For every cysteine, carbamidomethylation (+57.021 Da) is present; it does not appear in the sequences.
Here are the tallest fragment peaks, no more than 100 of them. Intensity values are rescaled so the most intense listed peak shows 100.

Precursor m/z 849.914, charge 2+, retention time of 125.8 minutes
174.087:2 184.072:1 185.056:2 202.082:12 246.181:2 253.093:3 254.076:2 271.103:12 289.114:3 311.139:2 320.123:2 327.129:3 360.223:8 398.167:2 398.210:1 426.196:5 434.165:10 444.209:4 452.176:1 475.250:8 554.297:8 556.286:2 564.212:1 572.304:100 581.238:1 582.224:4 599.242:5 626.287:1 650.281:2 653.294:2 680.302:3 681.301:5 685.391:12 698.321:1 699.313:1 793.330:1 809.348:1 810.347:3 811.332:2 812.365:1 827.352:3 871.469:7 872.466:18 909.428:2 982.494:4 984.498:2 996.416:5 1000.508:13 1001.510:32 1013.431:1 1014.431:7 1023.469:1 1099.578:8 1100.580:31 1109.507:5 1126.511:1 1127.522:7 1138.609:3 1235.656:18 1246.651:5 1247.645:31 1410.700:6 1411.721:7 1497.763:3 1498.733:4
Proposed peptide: AALSSSELLEVGDS[Phospho]LK
Probability correct: 60%
Competing matches: something else, probability 40%
Fragment assignments: 599.242 (y5), 680.302 (y6-H2O), 809.348 (y7-H2O), 827.352 (y7), 872.466 (b9), 1001.510 (b10), 1100.580 (b11)

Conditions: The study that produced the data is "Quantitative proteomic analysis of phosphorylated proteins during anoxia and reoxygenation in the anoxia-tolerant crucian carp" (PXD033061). Species of origin: Carassius carassius. Sample conditions: material: brain; extract: phosphopeptides (TiO2 enrichment). Proteins were proteolysed with trypsin. The measurements were made on Q Exactive.